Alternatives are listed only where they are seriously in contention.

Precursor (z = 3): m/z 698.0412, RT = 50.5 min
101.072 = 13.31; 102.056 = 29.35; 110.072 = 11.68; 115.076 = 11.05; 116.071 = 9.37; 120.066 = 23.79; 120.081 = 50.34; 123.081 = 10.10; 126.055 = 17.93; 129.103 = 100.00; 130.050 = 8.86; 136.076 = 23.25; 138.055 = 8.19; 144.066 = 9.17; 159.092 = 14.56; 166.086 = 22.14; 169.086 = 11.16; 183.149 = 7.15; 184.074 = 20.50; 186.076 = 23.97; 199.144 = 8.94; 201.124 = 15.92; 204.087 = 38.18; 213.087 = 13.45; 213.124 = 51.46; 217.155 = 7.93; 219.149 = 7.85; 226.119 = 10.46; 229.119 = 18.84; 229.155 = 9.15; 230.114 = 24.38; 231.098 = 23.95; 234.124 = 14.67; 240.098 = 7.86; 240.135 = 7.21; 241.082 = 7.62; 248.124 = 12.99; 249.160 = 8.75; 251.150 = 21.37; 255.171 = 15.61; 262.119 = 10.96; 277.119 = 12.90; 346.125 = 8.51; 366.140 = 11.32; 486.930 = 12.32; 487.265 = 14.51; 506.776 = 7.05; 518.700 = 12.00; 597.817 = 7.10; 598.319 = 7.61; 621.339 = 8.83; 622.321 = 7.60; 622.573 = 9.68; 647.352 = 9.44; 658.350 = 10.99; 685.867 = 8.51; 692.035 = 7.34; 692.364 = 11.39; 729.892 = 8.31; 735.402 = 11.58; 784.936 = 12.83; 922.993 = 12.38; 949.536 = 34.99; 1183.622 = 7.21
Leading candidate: KLDEREAGITEKVVFEQT (prob. 0.90)
Monoisotopic mass: 2091.0848 Da; Precursor mass error: +8.1 ppm; Intensity explained: 24%; Protein's organism: Mus musculus
Explained peaks:
120.066,y1
248.124,y2
506.776,b9++
685.867,b12++
735.402,b13++
784.936,b14++
922.993,b16++
102.056,y1-H2O
230.114,y2-H2O
231.098,y2-NH3
692.035,parent-H2O+++
692.364,parent-NH3+++
101.072,imm(Q)
120.081,imm(F)

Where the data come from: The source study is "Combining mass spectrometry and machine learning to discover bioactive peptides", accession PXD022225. The sample derives from Mus musculus. Sample details: material: brain; strain: C57BL/KS; genotype: Lepr db/+; health: lean control; time: age 15 weeks. The samples were not digested with a protease. For these spectra the fragmentation method was HCD.